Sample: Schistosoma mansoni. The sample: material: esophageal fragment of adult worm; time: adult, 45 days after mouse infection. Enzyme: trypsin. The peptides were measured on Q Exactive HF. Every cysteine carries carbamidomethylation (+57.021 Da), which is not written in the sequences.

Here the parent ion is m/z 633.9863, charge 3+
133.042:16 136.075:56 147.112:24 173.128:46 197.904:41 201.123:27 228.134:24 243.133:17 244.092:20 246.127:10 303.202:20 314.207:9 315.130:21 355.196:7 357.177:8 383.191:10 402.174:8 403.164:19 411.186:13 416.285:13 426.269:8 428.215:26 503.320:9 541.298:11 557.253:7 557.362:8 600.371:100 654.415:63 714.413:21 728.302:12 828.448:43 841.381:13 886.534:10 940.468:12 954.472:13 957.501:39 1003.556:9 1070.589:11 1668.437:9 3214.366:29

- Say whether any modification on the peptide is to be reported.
  No reportable modification.

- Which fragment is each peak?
  147.112 [y(1) +K], 303.202 [y(3) +GV], 416.285 [y(4) +L], 503.320 [y(5) +S], 600.371 [y(6) +P], 714.413 [y(7) +N], 828.448 [y(8) +N], 957.501 [y(9) +E], 1070.589 [y(10) +L], 228.134 [b(2) +LN], 357.177 [b(3) +E], 428.215 [b(4) +A], 541.298 [b(5) +L], 940.468 [y(9)-NH3], 411.186 [b(4)-NH3], 173.128 [internal-SL-CO], 201.123 [internal-SL], 243.133 [internal-LE], 244.092 [internal-NE], 315.130 [internal-NEA], 355.196 [internal-PSLG], 403.164 [internal-LEC], 133.042 [immonium C(cam)]

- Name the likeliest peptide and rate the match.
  {"LNEALECLENNPSLGVK": 0.99}

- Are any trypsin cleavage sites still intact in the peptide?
  It has none.

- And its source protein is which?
  Transforming growth factor-beta-induced protein ig-h3 (A0A3Q0KT37), residues 364 to 380.

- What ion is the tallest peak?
  Peak m/z 600.371 -> y(6): the last 6 residues (PSLGVK), charge 1+.

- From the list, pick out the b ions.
  b2, b3, b4 and b5.